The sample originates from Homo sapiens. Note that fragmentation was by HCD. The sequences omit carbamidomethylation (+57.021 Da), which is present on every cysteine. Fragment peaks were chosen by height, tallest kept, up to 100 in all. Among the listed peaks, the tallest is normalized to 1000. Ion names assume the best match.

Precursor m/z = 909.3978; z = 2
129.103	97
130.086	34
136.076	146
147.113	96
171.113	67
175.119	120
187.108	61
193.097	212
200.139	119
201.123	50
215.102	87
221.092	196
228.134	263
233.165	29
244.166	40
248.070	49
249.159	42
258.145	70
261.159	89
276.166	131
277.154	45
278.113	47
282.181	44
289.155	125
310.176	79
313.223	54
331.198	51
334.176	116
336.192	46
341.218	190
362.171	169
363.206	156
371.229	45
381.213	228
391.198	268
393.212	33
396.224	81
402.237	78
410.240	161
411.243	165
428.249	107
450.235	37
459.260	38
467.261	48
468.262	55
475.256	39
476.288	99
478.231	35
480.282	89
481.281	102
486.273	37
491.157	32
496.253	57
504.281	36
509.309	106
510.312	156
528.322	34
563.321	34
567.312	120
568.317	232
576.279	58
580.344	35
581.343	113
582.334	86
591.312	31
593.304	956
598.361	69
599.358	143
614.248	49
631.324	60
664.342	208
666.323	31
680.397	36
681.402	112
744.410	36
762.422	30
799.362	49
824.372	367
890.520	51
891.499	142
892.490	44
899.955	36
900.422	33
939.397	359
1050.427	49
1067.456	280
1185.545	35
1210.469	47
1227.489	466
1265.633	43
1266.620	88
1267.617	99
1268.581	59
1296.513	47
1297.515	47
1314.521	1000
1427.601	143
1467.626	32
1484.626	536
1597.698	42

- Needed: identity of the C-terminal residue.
  It is arginine (R).

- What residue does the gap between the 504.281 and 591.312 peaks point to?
  The residue mass of serine (S) is 87.032, which matches the gap of 87.031.

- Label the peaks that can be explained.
  immonium Y (136.076) | internal IG (171.113) | y1 (175.119) | a2 (193.097) | internal LS (201.123) | b2 (221.092) | internal SC (248.070) | internal YI-CO (249.159) | internal GLS (258.145) | y2 (276.166) | internal YI (277.154) | b3 (334.176) | a4 (363.206) | internal IGLS (371.229) | b4 (391.198) | a5 (476.288) | b5-H2O (486.273) | internal SCQD (491.157) | y4 (496.253) | b5 (504.281) | a6 (563.321) | y5-NH3 (576.279) | b6 (591.312) | y5 (593.304) | y10^2+ (614.248) | y6 (664.342) | y14^2+ (799.362) | y7 (824.372) | y8 (939.397) | y9-NH3 (1050.427) | y9 (1067.456) | y10-NH3 (1210.469) | y10 (1227.489) | y11-H2O (1296.513) | y11-H2O isotope (1297.515) | y11 (1314.521) | y12 (1427.601) | y13 (1484.626) | y14 (1597.698)

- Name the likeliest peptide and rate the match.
  1. GYIGLSCQDCAPGYTR 99%

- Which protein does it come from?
  Basement membrane-specific heparan sulfate proteoglycan core protein (HSPG2, P98160), residues 1535 to 1550.

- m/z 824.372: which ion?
  m/z 824.372 is labelled y7, which refers to the last 7 residues (CAPGYTR), charge 1+.

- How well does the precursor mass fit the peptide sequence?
  Calculation gives m/z 909.4009, hence an error of -3.4 ppm.